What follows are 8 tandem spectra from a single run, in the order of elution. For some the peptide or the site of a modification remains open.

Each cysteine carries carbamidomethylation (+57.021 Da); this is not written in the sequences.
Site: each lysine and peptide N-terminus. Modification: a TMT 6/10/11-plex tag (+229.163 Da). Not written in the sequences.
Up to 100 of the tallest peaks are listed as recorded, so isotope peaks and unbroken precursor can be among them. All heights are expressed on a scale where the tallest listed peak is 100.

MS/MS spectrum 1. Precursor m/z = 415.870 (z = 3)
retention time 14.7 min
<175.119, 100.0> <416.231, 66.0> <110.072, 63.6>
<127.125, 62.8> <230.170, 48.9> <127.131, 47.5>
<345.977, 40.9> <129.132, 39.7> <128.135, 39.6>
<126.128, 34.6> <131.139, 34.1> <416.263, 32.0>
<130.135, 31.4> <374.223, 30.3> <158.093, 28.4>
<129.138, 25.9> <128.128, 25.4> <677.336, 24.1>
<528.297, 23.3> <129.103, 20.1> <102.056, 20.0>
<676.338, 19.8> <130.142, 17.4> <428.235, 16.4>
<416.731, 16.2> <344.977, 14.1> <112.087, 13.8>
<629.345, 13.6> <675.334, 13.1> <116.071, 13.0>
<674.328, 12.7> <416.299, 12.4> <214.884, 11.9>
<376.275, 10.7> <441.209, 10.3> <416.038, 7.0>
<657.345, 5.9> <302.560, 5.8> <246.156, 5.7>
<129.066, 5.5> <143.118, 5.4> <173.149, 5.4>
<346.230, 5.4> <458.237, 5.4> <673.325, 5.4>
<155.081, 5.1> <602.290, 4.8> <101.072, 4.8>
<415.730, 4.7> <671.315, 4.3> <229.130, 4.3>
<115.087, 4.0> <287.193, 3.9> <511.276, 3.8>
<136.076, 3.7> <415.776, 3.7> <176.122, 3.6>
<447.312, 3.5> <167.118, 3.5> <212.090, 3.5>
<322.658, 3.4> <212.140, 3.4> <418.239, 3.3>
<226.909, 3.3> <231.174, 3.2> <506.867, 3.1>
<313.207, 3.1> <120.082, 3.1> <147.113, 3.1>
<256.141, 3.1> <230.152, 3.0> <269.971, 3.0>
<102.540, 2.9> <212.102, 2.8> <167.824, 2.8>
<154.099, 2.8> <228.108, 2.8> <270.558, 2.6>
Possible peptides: no confident match

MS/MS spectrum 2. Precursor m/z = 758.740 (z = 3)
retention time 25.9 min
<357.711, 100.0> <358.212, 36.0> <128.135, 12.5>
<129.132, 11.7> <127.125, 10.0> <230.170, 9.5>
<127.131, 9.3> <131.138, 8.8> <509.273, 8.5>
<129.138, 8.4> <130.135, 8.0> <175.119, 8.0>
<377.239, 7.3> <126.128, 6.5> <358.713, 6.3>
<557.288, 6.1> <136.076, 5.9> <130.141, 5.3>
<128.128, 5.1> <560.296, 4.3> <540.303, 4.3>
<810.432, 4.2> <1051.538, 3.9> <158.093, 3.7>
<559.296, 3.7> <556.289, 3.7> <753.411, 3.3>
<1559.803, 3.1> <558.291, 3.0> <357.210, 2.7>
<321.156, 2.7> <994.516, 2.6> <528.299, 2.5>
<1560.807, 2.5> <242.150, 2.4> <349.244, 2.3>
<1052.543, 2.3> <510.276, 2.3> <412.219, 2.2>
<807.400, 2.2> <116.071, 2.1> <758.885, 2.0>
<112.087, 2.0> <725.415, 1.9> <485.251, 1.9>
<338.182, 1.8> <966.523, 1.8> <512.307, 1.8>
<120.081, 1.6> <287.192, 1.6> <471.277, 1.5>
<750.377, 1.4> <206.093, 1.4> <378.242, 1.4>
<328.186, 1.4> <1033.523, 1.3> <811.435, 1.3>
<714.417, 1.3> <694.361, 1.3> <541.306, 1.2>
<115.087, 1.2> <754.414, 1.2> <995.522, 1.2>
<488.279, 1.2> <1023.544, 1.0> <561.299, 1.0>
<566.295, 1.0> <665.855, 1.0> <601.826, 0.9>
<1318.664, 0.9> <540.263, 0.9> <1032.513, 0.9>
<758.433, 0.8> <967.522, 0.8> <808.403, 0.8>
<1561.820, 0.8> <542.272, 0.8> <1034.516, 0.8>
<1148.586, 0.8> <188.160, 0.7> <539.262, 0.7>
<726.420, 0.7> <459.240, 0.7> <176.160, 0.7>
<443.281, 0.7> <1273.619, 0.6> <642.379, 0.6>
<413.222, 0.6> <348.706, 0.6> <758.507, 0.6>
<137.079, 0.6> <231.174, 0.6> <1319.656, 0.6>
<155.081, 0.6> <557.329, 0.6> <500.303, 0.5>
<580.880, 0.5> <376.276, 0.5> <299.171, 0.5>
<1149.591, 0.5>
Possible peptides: not identified

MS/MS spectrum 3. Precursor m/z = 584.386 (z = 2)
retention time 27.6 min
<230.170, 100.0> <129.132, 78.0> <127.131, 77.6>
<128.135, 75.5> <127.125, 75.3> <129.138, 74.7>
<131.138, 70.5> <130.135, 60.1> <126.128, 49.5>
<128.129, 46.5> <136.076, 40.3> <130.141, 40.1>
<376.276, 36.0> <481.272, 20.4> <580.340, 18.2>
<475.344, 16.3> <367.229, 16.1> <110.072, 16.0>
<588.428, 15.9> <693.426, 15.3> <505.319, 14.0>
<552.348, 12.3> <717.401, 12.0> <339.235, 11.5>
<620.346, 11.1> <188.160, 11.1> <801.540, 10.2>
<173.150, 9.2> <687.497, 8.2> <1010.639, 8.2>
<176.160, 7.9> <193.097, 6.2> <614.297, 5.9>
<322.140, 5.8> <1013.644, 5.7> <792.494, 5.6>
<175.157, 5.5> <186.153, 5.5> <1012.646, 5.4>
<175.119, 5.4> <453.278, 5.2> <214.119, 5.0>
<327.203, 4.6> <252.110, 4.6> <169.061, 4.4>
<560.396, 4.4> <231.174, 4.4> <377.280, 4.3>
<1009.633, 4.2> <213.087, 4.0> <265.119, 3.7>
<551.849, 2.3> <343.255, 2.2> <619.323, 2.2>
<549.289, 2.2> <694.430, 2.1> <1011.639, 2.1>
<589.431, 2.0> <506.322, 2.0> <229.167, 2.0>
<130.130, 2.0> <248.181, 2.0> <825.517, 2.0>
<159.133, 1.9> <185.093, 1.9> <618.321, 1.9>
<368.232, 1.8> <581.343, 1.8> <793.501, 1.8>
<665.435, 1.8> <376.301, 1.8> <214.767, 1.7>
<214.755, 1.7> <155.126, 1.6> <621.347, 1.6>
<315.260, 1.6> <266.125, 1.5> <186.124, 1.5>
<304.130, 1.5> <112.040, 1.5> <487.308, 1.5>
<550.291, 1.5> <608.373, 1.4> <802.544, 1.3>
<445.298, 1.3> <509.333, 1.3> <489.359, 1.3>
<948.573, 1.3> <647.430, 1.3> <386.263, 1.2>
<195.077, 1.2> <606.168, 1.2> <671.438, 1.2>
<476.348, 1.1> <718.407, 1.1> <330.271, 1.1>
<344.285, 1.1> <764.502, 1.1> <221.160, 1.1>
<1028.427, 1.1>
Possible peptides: no reliable match

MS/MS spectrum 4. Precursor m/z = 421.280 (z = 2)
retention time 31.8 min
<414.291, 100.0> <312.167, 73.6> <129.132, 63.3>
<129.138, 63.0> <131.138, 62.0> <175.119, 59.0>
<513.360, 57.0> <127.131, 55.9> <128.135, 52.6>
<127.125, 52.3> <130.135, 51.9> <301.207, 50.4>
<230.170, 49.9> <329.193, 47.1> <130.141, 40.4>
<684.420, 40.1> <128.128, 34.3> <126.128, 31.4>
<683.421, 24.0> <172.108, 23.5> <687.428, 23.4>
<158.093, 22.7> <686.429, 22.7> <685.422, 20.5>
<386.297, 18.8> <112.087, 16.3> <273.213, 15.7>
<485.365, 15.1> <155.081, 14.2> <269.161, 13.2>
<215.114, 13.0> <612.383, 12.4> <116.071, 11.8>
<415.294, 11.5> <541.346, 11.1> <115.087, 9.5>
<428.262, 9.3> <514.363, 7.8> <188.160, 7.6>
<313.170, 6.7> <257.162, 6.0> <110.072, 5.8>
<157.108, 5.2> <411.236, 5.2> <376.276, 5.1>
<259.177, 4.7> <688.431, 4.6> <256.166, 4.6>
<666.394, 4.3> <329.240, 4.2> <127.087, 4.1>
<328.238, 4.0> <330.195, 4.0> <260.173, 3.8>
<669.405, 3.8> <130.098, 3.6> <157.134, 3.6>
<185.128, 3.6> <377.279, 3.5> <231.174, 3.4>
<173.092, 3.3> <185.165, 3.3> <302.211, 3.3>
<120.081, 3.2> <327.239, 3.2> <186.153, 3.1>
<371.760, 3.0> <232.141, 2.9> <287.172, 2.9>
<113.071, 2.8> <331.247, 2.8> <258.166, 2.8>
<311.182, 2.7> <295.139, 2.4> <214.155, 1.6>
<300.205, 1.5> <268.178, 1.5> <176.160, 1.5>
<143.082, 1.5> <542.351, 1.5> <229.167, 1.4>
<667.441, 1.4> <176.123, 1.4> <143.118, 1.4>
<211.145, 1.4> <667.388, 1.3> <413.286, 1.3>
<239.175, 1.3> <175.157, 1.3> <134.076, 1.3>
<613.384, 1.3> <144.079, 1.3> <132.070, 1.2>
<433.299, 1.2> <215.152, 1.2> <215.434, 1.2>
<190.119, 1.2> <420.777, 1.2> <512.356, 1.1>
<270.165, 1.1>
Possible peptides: not identified

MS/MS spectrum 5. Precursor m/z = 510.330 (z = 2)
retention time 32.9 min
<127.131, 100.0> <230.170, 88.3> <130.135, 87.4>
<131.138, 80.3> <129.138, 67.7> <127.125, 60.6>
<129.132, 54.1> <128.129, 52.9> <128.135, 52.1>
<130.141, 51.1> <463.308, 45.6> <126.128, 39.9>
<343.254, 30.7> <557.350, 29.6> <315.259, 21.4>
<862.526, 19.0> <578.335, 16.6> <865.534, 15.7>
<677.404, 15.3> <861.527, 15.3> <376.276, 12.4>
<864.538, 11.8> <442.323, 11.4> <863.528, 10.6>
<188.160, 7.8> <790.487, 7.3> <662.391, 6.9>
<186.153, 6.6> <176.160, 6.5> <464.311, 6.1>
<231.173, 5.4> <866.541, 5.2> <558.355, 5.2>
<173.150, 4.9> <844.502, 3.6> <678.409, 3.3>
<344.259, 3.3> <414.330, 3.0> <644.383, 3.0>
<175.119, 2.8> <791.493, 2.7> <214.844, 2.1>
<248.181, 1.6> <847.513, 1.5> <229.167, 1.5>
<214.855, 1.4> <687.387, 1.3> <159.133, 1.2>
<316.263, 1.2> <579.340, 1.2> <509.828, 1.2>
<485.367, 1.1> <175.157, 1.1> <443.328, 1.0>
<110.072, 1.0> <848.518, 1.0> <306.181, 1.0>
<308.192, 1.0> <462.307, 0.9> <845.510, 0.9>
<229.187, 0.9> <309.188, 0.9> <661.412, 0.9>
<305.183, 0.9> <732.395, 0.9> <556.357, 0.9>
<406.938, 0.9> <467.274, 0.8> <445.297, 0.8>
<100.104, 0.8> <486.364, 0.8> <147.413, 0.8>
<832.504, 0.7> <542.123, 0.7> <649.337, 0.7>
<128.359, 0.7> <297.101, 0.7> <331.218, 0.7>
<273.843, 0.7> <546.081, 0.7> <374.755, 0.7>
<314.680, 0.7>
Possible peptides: unknown

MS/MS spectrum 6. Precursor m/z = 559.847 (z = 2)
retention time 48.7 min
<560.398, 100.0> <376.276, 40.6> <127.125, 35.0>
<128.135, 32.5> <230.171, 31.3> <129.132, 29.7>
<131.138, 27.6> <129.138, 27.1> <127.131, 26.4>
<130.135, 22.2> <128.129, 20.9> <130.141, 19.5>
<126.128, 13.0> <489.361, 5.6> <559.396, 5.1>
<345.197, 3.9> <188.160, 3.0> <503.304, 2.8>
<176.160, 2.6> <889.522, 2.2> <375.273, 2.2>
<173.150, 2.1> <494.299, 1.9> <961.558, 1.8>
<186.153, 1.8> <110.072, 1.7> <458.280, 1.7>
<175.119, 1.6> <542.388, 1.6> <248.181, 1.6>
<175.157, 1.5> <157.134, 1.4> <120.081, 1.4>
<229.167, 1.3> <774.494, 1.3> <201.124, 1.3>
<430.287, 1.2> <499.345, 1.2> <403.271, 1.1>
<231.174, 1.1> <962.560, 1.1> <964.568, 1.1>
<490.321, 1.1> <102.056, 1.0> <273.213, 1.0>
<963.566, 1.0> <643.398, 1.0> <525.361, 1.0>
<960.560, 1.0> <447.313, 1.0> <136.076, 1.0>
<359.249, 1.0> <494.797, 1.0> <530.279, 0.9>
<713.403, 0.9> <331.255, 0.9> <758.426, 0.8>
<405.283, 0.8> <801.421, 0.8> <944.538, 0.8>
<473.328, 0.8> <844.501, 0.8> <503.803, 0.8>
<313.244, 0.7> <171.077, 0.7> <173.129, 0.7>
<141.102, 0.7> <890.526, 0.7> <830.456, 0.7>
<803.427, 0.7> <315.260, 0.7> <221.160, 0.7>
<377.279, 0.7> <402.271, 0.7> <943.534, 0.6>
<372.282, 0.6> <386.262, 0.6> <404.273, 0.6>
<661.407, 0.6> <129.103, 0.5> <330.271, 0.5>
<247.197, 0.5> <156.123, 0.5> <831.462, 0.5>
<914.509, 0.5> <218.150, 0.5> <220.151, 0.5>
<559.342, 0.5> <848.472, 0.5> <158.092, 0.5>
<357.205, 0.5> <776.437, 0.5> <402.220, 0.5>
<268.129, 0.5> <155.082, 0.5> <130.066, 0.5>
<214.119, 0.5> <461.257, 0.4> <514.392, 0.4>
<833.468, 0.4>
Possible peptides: unassigned

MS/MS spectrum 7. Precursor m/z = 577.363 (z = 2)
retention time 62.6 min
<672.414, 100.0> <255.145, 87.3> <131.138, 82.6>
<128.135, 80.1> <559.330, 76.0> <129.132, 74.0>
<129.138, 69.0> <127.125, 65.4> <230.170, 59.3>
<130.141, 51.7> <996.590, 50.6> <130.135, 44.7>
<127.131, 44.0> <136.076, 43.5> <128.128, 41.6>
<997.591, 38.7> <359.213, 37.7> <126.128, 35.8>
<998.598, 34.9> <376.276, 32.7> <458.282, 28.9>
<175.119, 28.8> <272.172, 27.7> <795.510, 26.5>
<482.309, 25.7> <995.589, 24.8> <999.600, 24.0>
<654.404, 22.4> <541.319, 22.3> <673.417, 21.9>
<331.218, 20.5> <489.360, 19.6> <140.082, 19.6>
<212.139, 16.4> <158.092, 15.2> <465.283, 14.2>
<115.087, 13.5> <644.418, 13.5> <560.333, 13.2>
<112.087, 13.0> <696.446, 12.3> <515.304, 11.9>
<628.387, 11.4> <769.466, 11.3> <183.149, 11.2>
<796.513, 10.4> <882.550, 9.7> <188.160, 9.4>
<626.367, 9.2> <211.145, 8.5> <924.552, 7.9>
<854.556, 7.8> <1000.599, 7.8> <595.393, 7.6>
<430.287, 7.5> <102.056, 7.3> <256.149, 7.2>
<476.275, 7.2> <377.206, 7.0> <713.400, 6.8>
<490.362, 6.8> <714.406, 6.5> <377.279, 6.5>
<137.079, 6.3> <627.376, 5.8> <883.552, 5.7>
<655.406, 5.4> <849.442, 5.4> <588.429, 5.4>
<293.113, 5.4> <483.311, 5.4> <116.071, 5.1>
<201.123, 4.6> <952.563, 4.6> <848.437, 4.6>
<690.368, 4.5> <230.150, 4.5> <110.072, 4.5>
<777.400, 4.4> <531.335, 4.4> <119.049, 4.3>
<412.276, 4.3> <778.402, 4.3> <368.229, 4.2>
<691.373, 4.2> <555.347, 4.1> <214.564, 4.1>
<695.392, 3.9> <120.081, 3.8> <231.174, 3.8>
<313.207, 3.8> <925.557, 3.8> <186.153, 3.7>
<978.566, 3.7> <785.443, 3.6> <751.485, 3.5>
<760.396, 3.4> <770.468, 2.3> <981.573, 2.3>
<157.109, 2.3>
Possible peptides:
1. EVTLPLPR: 90%
Calculated monoisotopic mass: 1152.7069 Da; Matched intensity: 72%; Cleavages seen: 7 of 7
Annotation: 102.056 [imm E] | 112.087 [imm R-NH3] | 126.128 [reporter] | 127.125 [reporter] | 127.131 [reporter] | 128.128 [reporter] | 128.135 [reporter] | 129.132 [reporter] | 129.138 [reporter] | 130.135 [reporter] | 130.141 [reporter] | 131.138 [reporter] | 157.109 [y1-H2O] | 158.092 [y1-NH3] | 175.119 [y1] | 183.149 [int LP-CO] | 201.123 [int VT] | 211.145 [int LP] | 230.170 [cleaved tag] | 231.174 [cleaved tag isotope] | 255.145 [y2-NH3] | 256.149 [y2-NH3 isotope] | 272.172 [y2] | 331.218 [a1] | 359.213 [b1] | 368.229 [y3-NH3] | 430.287 [a2] | 458.282 [b2] | 465.283 [y4-NH3] | 482.309 [y4] | 483.311 [y4 isotope] | 531.335 [a3] | 541.319 [b3-H2O] | 559.330 [b3] | 560.333 [b3 isotope] | 595.393 [y5] | 644.418 [a4] | 654.404 [b4-H2O] | 655.406 [b4-H2O isotope] | 672.414 [b4] | 673.417 [b4 isotope] | 696.446 [y6] | 769.466 [b5] | 770.468 [b5 isotope] | 795.510 [y7] | 796.513 [y7 isotope] | 854.556 [a6] | 882.550 [b6] | 883.552 [b6 isotope]
Probably co-isolated: M[Oxidation]VVDSAYEVIK, charge 3, m/z 576.66; its peaks: 376.276 [y1] | 476.275 [b2] | 489.360 [y2] | 588.429 [y3] | 690.368 [b4] | 777.400 [b5] | 848.437 [b6]

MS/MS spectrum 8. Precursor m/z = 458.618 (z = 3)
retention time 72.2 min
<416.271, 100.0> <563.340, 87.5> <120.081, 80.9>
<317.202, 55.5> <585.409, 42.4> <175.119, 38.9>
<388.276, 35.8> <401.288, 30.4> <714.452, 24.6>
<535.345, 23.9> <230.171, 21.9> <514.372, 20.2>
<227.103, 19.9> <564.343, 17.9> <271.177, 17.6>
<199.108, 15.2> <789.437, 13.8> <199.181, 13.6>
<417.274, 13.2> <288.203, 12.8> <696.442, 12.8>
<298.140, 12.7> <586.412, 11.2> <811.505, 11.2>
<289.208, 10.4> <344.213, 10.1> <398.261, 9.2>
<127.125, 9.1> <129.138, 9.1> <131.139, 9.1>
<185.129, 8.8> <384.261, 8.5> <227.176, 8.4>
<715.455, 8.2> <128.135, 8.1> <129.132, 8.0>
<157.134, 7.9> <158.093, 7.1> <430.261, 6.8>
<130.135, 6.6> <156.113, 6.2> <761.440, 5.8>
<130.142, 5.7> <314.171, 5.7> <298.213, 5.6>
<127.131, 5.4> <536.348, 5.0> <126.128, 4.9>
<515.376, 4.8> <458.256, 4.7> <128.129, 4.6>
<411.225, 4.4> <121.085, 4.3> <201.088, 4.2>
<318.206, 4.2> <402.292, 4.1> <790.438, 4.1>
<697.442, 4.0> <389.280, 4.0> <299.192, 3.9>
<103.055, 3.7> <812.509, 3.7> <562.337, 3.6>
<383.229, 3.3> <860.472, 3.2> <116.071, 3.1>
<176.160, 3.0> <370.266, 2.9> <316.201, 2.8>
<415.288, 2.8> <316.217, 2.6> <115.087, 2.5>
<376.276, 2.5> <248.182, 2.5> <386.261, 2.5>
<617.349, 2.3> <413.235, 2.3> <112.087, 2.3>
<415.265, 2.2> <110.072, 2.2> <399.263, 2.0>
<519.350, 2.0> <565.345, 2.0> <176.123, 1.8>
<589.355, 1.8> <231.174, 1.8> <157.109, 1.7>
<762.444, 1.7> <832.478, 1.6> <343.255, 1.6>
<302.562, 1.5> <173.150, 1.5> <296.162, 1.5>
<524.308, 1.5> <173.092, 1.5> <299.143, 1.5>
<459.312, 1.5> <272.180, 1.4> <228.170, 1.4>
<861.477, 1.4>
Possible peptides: none found

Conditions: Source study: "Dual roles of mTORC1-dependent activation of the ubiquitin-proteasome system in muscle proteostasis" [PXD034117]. Sampled organism(s): Mus musculus. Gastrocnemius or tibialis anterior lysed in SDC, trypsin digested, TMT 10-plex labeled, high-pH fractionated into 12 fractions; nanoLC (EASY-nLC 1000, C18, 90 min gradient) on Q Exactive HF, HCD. Experimental condition: material: skeletal muscle. Protease used: trypsin. Spectrometer: Q Exactive HF.